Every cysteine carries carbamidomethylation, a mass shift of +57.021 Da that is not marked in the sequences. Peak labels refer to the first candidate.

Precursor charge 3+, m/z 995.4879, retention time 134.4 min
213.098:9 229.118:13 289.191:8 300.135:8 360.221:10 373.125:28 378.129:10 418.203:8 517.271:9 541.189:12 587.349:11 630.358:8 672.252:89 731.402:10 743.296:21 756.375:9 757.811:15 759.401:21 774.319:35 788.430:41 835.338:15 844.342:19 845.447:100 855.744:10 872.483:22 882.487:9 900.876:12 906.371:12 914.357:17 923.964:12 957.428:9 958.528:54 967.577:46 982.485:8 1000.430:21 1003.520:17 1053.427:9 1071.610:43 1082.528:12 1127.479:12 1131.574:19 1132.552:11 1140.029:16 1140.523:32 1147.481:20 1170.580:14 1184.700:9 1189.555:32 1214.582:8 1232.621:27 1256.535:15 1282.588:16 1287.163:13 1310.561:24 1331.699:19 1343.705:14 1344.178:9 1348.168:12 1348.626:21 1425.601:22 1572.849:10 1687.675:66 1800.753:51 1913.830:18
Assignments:
229.118,internal-DL
289.191,y(3)
360.221,y(4)
378.129,internal-DFD
541.189,internal-YDFD
587.349,y(7)
731.402,y(9)
774.319,b(7)
788.430,y(10)
835.338,b(14)-H2O²⁺
844.342,b(14)²⁺
845.447,y(11)
900.876,b(15)²⁺
957.428,b(16)²⁺
958.528,y(12)
1000.430,b(9)
1071.610,y(13)
1147.481,b(10)
1184.700,y(14)
1310.561,b(11)
1348.626,b(26)²⁺
1425.601,b(12)
1687.675,b(14)
1800.753,b(15)
1913.830,b(16)
Best match: (ac)-MNGSEGRPEFYDFDLIIIGGGSGGLAAAK
P(correct): 99%
Runners-up: -
Chemical formula: C132H202N34O43S
Precursor error: +1.1 ppm
Intensity explained: 49%
Bonds covered: 15 of 28
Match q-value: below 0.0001
Order not shown by the fragments: M1-R7, P8-E9, F13-D14, G21-S22, G23-L25, A27-K29

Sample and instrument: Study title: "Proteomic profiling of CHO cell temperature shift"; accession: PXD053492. This one is from Cricetulus griseus. Sample conditions: strain: CHO-K1 (monoclonal antibody producing); material: cells; medium: SFM-II; treatment: 37 °C (no shift). The digesting enzyme was trypsin. Tandem mass spectra were obtained on Orbitrap Eclipse by means of HCD fragmentation.